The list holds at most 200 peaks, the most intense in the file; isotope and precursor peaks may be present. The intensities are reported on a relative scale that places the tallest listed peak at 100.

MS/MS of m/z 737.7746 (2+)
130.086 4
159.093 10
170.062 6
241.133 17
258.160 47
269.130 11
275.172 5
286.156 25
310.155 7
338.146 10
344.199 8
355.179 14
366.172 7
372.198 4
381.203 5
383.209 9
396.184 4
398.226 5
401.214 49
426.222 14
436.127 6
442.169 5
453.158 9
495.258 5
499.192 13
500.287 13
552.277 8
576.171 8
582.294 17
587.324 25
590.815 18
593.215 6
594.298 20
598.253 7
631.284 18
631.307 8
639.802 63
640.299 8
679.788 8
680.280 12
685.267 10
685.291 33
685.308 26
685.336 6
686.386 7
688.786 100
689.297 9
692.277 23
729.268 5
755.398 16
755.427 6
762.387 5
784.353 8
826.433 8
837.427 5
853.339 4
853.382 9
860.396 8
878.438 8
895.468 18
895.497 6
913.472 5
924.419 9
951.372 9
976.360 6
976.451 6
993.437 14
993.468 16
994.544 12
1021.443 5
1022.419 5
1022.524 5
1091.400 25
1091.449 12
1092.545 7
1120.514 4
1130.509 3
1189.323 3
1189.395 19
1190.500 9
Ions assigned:
y2	275.172
y3	442.169
y4	499.192
y5	598.253
y6	685.291
y7	784.353
y10	1189.395
b2	286.156
b3	453.158
b8	976.360
y1-NH3	130.086
y4-H3PO4	401.214
y5-H3PO4	500.287
y7-H3PO4	686.386
y8-H3PO4	853.382
y9-H3PO4	924.419
y11-H3PO4	1190.500
b3-H3PO4	355.179
b5-H3PO4	593.215
b6-H3PO4	692.277
a2	258.160
p-H3PO4^2	688.786
p-NH3^2	729.268
imm(W)	159.093
Proposed peptide: WVS(ph)AS(ph)VSVGS(ph)QK, 99%
Modifications: phosphorylation on S3, phosphorylation on S5 and phosphorylation on S10
Chemical formula: C54H90N15O27P3
Error: +0.2 ppm
Share of listed intensity explained: 42%
Cleavages seen: 8 of 11
Observed mass: 1473.535 Da
Order taken from the database: W1-V2, A4-S5, Q11-K12

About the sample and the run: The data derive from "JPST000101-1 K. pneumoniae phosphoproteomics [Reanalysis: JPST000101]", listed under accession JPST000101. organism=Klebsiella pneumoniae. Experimental condition: extract: phosphopeptide enrichment. The protease used was trypsin. Run on TripleTOF 5600.